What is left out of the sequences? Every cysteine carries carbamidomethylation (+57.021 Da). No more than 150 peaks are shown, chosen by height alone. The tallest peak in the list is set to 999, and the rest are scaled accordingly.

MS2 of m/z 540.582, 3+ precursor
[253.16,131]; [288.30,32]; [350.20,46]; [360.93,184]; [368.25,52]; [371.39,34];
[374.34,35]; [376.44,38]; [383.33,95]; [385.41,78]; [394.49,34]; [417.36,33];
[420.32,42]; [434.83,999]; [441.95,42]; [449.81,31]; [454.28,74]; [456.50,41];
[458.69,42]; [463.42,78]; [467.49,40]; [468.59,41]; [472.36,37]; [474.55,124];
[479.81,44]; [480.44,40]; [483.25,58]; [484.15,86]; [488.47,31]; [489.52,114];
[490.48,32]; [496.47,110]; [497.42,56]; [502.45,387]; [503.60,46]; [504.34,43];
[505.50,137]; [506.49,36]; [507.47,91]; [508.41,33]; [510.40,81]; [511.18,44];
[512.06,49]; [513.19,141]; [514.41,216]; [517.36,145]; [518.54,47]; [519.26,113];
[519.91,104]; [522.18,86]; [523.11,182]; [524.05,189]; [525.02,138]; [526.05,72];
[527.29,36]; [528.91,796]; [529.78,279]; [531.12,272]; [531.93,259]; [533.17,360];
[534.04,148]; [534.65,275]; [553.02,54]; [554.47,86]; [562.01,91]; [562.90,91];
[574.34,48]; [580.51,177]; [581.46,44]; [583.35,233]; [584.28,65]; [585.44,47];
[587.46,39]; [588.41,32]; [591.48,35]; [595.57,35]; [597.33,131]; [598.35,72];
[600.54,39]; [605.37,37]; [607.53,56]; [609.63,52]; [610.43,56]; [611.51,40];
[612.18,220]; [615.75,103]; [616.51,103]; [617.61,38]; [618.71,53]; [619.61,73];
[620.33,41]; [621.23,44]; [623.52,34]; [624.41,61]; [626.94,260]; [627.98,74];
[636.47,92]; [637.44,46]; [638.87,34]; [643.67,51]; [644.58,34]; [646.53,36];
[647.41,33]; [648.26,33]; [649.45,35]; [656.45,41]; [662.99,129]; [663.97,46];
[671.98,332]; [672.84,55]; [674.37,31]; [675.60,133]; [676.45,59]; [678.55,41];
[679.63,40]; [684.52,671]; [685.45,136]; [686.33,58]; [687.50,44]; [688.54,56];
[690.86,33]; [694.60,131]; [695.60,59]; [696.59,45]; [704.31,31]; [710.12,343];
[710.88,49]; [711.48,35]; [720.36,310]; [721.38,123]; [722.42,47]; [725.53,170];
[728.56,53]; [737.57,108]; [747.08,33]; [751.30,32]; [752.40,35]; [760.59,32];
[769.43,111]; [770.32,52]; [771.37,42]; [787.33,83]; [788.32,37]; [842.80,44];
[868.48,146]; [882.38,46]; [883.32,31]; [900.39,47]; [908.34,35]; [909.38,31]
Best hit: DHDGFNTLHYAAMK
Posterior probability: 0.99
Other candidates: n/a
Mods: none
Calculated mass: 1618.7198 Da
Explained intensity: 20%
Backbone bonds with an ion: 10 of 13
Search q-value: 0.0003
Source protein: Serine/threonine-protein phosphatase 6 regulatory ankyrin repeat subunit A (CGI_10012572, K1QNR3)
Species: Magallana gigas
Measured neutral mass: 1618.724 Da
Order taken from the database: G4-T7
Peak identities:
| m/z | ion |
|---|---|
| 253.16 | b2 |
| 420.32 | y4 |
| 502.45 | y13^3 |
| 519.26 | b9^2 |
| 583.35 | y5 |
| 584.28 | y5 isotope |
| 626.94 | y11^2 |
| 636.47 | b11^2 |
| 671.98 | b12^2 |
| 684.52 | y12^2 |
| 720.36 | y6 |
| 721.38 | y6 isotope |
| 737.57 | b13^2 |
| 787.33 | b7 |
| 788.32 | b7 isotope |
| 900.39 | b8 |

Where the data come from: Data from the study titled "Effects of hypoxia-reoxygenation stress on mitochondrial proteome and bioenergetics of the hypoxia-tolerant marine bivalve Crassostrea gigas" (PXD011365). The sample originates from Magallana gigas. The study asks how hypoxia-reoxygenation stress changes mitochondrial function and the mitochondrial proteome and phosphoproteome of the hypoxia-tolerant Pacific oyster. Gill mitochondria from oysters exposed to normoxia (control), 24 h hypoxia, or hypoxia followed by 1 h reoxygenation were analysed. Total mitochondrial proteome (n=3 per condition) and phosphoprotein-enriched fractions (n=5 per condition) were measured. Sample conditions: material: gill mitochondria; extract: phosphoprotein-enriched mitochondrial proteins. Peptides were generated by digestion with trypsin. Fragment tolerance: 0.5 m/z.